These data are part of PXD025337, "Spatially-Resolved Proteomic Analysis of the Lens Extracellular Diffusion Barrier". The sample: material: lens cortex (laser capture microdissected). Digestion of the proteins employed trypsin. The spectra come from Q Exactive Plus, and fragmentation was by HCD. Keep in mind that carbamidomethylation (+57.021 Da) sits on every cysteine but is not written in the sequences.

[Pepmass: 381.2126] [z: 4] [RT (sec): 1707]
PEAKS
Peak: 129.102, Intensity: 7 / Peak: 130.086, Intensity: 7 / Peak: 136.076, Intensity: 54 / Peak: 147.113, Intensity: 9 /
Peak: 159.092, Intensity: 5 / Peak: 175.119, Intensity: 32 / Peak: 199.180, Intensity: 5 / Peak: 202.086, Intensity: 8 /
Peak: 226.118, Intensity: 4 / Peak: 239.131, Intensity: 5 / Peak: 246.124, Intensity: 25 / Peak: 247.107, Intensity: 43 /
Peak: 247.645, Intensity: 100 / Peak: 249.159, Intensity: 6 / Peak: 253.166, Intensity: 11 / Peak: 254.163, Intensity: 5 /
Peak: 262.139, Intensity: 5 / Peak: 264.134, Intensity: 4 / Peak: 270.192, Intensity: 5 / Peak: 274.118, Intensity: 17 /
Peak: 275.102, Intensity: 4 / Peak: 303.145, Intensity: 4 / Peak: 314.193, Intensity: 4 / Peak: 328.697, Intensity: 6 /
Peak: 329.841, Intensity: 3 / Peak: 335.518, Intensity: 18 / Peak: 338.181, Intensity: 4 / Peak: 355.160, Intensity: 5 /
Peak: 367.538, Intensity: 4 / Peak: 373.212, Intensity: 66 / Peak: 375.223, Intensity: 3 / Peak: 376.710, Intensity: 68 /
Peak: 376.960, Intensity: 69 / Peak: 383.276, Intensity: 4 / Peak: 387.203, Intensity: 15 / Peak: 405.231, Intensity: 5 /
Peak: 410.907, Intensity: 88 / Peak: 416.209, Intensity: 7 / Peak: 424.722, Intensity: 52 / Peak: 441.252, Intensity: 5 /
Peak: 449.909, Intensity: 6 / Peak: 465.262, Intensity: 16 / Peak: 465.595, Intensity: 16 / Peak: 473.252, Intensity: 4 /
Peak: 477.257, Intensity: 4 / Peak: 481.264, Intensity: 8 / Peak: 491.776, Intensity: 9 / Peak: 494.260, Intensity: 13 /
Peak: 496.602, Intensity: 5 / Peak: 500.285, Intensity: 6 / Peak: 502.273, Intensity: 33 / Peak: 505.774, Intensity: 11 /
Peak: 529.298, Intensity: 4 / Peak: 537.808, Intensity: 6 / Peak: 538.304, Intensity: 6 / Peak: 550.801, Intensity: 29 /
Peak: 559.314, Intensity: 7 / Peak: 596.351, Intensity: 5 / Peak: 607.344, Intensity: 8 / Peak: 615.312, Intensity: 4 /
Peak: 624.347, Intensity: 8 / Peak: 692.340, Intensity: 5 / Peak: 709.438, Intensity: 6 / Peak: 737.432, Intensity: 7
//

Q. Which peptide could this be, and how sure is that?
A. QYLLRPQEYRR
How sure: firm, 99%

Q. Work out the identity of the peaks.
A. {"y(1)": 175.119, "y(3)(2+)": 247.645, "y(6)(2+)": 424.722, "y(7)(3+)": 335.518, "y(8)(2+)": 559.314, "y(8)(3+)": 373.212, "y(9)(3+)": 410.907, "y(10)(3+)": 465.262, "b(10)(3+)": 449.909, "y(2)-17": 314.193, "y(3)-17": 477.257, "y(3)-17(2+)": 239.131, "y(6)-17(2+)": 416.209, "y(7)-17(2+)": 494.260, "y(8)-17(2+)": 550.801, "y(9)-17(2+)": 607.344, "b(2)-18": 274.118, "b(2)-17": 275.102, "b(3)-18": 387.203, "b(4)-18": 500.285, "b(5)-18(2+)": 328.697, "b(7)-18(2+)": 441.252, "b(8)-18(2+)": 505.774, "a(2)": 264.134, "p-18(4+)": 376.710, "internal-PQ": 226.118, "internal-RP": 254.163, "internal-LR": 270.192, "internal-PQE": 355.160, "internal-LLR": 383.276, "immonium Y": 136.076, "p-18(4+) M+1": 376.960, "y(10)(3+) M+1": 465.595}

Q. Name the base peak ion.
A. That's y(3)(2+) at m/z 247.645, in other words the last 3 residues (YRR), charge 2+.

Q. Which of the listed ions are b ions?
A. b10.

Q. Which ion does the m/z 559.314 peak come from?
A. The peak at m/z 559.314 is y(8)(2+): the last 8 residues (LRPQEYRR), charge 2+.

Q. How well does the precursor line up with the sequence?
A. +0.1 ppm, based on a calculated m/z of 381.2126.